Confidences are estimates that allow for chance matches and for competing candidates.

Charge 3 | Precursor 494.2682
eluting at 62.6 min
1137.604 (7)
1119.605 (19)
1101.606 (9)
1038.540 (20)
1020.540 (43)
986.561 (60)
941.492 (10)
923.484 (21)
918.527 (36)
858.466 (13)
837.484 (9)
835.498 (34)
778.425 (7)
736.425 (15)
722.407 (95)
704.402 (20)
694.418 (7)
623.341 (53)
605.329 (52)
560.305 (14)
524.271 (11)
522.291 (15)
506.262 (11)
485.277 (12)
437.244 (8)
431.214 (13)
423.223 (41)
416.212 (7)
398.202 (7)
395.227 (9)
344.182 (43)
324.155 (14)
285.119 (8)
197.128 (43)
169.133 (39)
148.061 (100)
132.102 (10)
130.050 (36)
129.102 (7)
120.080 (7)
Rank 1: VPPEVTVLTNSPVE 0.99
Mods: none | Molecular formula: C66H109N15O23 | Monoisotopic mass: 1479.7821 Da | Precursor error: +0.5 ppm | Intensity explained: 72% | Bond coverage: 9 of 13 | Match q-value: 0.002 | Protein: HLA class II histocompatibility antigen, DR alpha chain (HLA-DRA, P01903) | Species: Homo sapiens | Neutral mass: 1479.783 Da
Peak assignments:
| m/z | ion |
|---|---|
| 148.061 | y1 |
| 344.182 | y3 |
| 431.214 | y4 |
| 197.128 | b2 |
| 423.223 | b4 |
| 522.291 | b5 |
| 623.341 | b6 |
| 722.407 | b7 |
| 835.498 | b8 |
| 1137.604 | b11 |
| 130.050 | y1-18 |
| 941.492 | y9-18 |
| 605.329 | b6-18 |
| 704.402 | b7-18 |
| 918.527 | b9-18 |
| 1119.605 | b11-18 |
| 169.133 | a2 |
| 395.227 | a4 |
| 694.418 | a7 |
| 324.155 | int. PPE |
| 398.202 | int. NSPV |
| 416.212 | int. LTNS |
| 524.271 | int. PPEVT |

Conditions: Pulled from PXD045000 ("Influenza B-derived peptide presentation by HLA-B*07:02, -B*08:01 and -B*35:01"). In terms of species, the sample is from Homo sapiens. Conditions of this sample: strain: C1R.B*07:02; material: B-lymphoblastoid cells; genotype: transfected with HLA-B*07:02; treatment: uninfected; extract: HLA class I peptides immunopurified with W6/32 antibody; fraction: pool 9. The spectra come from peptides that were not subjected to protease digestion. The experiment used Q Exactive as its mass spectrometer.